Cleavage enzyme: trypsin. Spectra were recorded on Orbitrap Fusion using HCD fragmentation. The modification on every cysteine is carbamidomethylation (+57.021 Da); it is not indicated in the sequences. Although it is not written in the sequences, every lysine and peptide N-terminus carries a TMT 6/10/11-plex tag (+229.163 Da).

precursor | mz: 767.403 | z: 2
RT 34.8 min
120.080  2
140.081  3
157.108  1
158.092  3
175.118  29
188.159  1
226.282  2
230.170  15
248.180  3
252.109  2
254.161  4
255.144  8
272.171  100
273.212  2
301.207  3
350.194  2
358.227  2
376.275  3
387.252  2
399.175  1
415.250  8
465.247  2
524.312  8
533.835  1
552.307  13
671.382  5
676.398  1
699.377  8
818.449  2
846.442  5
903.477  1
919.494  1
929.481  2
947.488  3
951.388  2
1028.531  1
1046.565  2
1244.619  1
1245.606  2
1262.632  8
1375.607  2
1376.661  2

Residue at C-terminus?
It is arginine (R).

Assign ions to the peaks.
[(175.118, "y1+ +R"), (272.171, "y2+ +P"), (301.207, "b1+ +A"), (415.250, "b2+ +N"), (552.307, "b3+ +H"), (699.377, "b4+ +F"), (846.442, "b5+ +F"), (947.488, "b6+ +T"), (1046.565, "b7+ +V"), (1262.632, "b9+ +TD"), (157.108, "y1-H2O+"), (158.092, "y1-NH3+"), (254.161, "y2-H2O+"), (255.144, "y2-NH3+"), (929.481, "b6-H2O+"), (465.247, "b6-H2O++"), (1244.619, "b9-H2O+"), (1245.606, "b9-NH3+"), (273.212, "a1+"), (387.252, "a2+"), (524.312, "a3+"), (671.382, "a4+"), (818.449, "a5+"), (919.494, "a6+"), (252.109, "int(NH)"), (399.175, "int(NHF)"), (120.080, "immonium F"), (230.170, "whole tag")]

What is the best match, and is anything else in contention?
1. ANHFFTVTDPR [99%]

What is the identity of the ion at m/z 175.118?
That's y1+ at m/z 175.118, in other words the last residue (R), charge 1+.